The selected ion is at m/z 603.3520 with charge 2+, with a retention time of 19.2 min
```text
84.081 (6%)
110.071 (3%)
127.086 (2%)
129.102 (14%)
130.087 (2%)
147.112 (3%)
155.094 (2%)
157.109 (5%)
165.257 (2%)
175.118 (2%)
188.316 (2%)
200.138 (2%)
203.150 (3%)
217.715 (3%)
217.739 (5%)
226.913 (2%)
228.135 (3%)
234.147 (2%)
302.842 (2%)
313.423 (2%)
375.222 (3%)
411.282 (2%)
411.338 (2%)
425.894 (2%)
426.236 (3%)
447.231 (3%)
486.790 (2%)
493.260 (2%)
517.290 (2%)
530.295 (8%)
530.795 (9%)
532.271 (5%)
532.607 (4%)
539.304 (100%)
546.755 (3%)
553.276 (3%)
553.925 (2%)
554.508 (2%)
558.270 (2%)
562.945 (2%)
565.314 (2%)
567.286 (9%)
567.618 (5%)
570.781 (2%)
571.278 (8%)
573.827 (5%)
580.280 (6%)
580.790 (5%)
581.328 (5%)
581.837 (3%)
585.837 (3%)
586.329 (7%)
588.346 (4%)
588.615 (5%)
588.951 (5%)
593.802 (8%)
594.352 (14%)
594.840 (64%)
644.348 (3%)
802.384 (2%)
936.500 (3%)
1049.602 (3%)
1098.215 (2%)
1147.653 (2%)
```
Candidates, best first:
1) RLSSLRASTSK (98%)
Modified residues: none
Chemical formula: C49H92N18O17
Precursor error: +0.5 ppm
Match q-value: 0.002
Organism: Mus musculus
Fragment ions: 594.840 [parent-NH3^2], 594.352 [parent-H2O^2], 129.102 [y1-H2O], 530.795 [b10^2 13C], 530.295 [b10^2], 84.081 [K-NH3 immonium], 1049.602 [y10], 147.112 [y1], 936.500 [y9], 130.087 [y1-NH3], 493.260 [y5], 486.790 [b9^2], 234.147 [y2]

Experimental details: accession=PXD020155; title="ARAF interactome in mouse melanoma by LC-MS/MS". The biological source of the sample is Mus musculus. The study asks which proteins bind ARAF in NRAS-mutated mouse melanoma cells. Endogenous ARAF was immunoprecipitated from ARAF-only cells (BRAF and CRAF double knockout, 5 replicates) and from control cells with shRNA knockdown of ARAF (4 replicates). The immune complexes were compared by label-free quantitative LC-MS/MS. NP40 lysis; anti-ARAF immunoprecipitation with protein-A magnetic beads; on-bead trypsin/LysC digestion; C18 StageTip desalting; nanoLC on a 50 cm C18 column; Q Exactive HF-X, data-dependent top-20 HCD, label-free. The sample: strain: NRAS-mutated mouse melanoma cells; material: cultured melanoma cells; medium: HAM F-12 with 10% fetal bovine serum; extract: anti-ARAF immunoprecipitation, on-bead tryptic digest. The digestion used trypsin. Instrument: Q Exactive HF-X (fragmentation by HCD).